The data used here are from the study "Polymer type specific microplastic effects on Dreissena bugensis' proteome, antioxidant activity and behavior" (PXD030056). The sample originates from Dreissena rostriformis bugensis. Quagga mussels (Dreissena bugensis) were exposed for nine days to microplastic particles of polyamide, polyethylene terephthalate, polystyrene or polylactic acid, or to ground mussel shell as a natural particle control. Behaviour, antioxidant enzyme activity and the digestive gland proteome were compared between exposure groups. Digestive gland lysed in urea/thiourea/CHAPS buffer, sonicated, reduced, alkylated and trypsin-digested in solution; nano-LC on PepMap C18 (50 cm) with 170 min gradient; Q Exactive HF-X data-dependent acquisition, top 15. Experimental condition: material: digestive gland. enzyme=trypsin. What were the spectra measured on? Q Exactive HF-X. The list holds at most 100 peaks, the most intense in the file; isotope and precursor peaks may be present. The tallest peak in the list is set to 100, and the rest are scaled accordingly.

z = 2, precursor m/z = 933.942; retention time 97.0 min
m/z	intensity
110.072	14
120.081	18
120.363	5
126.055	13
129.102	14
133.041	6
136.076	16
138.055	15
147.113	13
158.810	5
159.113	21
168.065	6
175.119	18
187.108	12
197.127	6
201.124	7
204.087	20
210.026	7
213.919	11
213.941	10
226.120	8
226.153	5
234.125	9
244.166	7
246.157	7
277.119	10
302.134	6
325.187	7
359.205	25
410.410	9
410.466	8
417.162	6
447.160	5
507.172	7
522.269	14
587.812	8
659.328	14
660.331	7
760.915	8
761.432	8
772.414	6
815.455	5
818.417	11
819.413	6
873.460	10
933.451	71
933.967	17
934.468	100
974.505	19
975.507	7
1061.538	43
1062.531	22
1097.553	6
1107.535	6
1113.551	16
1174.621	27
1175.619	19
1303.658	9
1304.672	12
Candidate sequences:
  SVDDFEISTTLHYPSR [99%]
Modified residues: none | Elemental formula: C82H123N21O29 | Theoretical neutral mass: 1865.8796 Da | Intensity explained: 43% | Cleavages seen: 13 of 15 | Protein: Uncharacterized protein (DPMN_105037, A0A9D4HGB3)
Marked peaks: H immonium 110.072; F immonium 120.081; Y immonium 136.076; a2 159.113; y1 175.119; b2 187.108; internal IS 201.124; internal FE 277.119; b3 302.134; y3 359.205; b4 417.162; internal DDFE 507.172; y4 522.269; y10^2 587.812; y5 659.328; y5+i 660.331; y6 772.414; y7 873.460; y8 974.505; y8+i 975.507; y9 1061.538; y10 1174.621; y10+i 1175.619; y11 1303.658; y11+i 1304.672